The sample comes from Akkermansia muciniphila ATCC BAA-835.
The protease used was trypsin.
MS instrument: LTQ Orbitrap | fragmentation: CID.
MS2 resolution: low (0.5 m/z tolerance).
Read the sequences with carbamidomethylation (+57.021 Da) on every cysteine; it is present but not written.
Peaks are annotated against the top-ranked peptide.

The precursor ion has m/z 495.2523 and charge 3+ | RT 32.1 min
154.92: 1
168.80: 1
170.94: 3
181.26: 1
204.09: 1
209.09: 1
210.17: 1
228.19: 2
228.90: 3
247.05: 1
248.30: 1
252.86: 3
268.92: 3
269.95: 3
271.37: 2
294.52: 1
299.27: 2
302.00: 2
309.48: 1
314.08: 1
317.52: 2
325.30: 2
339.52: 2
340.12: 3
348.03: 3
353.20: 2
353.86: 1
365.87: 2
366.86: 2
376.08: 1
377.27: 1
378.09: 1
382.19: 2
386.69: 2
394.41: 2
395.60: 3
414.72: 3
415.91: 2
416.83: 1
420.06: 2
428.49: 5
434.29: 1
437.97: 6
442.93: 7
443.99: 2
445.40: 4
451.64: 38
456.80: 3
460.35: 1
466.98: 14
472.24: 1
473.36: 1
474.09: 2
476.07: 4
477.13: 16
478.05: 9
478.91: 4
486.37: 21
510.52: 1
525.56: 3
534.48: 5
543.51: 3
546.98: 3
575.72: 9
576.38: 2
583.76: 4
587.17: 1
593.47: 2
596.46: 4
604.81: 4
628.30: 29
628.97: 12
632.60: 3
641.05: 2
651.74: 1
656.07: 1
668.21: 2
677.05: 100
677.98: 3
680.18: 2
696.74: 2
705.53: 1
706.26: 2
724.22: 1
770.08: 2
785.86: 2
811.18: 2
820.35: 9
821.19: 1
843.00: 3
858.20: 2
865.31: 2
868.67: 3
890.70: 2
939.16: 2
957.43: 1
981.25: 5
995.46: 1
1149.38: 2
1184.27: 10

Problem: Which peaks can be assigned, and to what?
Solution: 414.72 is y8++, 543.51 is y10++ +QE, 677.05 is y13++ +PAV, 451.64 is y13+++, 641.05 is b12++, 628.30 is y12++ or a6

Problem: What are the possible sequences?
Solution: MPAVQEMAHTLAGK - 99%

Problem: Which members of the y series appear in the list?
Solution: y8, y10 and y13.